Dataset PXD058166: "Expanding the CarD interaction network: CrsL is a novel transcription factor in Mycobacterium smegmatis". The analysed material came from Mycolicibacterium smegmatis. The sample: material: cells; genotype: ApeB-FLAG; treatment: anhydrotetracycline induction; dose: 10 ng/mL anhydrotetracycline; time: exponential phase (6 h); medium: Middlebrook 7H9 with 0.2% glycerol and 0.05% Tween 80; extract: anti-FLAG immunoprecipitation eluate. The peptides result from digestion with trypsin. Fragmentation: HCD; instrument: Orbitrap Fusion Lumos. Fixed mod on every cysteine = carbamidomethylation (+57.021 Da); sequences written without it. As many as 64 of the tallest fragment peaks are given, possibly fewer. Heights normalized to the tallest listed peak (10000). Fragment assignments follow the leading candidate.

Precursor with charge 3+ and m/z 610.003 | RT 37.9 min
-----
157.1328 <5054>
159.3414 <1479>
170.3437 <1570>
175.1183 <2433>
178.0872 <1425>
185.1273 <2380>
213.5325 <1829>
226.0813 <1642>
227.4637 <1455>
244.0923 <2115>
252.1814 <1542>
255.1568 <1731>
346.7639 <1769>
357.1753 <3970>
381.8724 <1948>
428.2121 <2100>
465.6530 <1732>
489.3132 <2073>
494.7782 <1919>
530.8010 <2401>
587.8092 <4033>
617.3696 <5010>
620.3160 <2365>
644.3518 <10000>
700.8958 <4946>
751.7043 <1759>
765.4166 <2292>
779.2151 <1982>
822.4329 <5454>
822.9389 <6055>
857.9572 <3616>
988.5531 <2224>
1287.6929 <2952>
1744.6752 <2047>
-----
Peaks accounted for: y1 (175.1183), y4 (489.3132), y6 (617.3696), y10 (988.5531), y10^2 (494.7782), y12^2 (587.8092), y13 (1287.6929), y13^2 (644.3518), y14^2 (700.8958), y15^2 (765.4166), y16^2 (822.4329), y17^2 (857.9572), b2 (185.1273), b4 (428.2121), a2 (157.1328), NE-18 internal (226.0813), NE internal (244.0923), NEI internal (357.1753), y16^2 M+1 (822.9389)
Putative peptide: LANEILDASNGLGASVKR - almost certain, 99%
Mods: none | Molecular formula: C77H134N24O27 | Calculated monoisotopic mass: 1826.9850 Da | Bond coverage: 10 of 17 | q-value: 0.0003 | Species: Mycolicibacterium smegmatis | Observed mass: 1826.987 Da | Order not fixed by the main ion series: D7-A8, S9-L12, G13-A14, S15-K17